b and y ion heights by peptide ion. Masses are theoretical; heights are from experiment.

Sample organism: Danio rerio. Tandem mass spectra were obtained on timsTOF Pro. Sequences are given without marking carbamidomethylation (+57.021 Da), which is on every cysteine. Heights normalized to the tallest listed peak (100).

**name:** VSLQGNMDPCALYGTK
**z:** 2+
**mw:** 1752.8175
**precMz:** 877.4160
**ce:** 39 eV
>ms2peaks
248.160 -- 100 y2
300.192 -- 14 b3
305.182 -- 78 y3
428.250 -- 31 b4
468.245 -- 88 y4
485.272 -- 12 b5
581.329 -- 67 y5
599.315 -- 36 b6
652.366 -- 43 y6
730.355 -- 10 b7
812.397 -- 52 y7
845.382 -- 51 b8
909.450 -- 79 y8
1024.477 -- 74 y9
1155.517 -- 12 y10
1173.503 -- 23 b11
1269.560 -- 23 y11
1326.582 -- 23 y12
$$$$

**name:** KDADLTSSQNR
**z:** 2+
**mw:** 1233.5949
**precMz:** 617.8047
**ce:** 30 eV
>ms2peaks
289.162 -- 47 y2
315.166 -- 36 b3
417.220 -- 52 y3
430.193 -- 10 b4
504.252 -- 58 y4
543.277 -- 31 b5
591.284 -- 100 y5
644.325 -- 12 b6
692.332 -- 38 y6
731.357 -- 21 b7
805.416 -- 81 y7
920.443 -- 9 y8
946.448 -- 23 b9
991.480 -- 11 y9
1106.507 -- 9 y10
$$$$

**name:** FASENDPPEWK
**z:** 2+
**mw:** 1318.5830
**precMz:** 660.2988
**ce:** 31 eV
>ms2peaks
219.113 -- 33 b2
306.145 -- 21 b3
333.192 -- 42 y2
435.187 -- 20 b4
462.235 -- 19 y3
549.230 -- 6 b5
559.287 -- 37 y4
656.340 -- 100 y5
664.257 -- 54 b6
761.310 -- 10 b7
771.367 -- 10 y6
858.363 -- 11 b8
885.410 -- 14 y7
987.405 -- 21 b9
1014.453 -- 11 y8
1101.485 -- 48 y9
1172.522 -- 11 y10
$$$$

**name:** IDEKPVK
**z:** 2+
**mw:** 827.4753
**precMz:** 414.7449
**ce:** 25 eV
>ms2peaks
229.118 -- 50 b2
343.234 -- 100 y3
471.329 -- 46 y4
486.256 -- 24 b4
583.309 -- 48 b5
600.372 -- 62 y5
682.377 -- 59 b6
715.398 -- 100 y6
$$$$

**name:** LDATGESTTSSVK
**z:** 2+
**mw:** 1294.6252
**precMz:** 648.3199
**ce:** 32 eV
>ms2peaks
229.118 -- 58 b2
333.213 -- 39 y3
401.203 -- 79 b4
587.267 -- 24 b6
622.341 -- 30 y6
709.373 -- 100 y7
838.415 -- 14 y8
895.437 -- 42 y9
996.484 -- 33 y10
1067.521 -- 30 y11
$$$$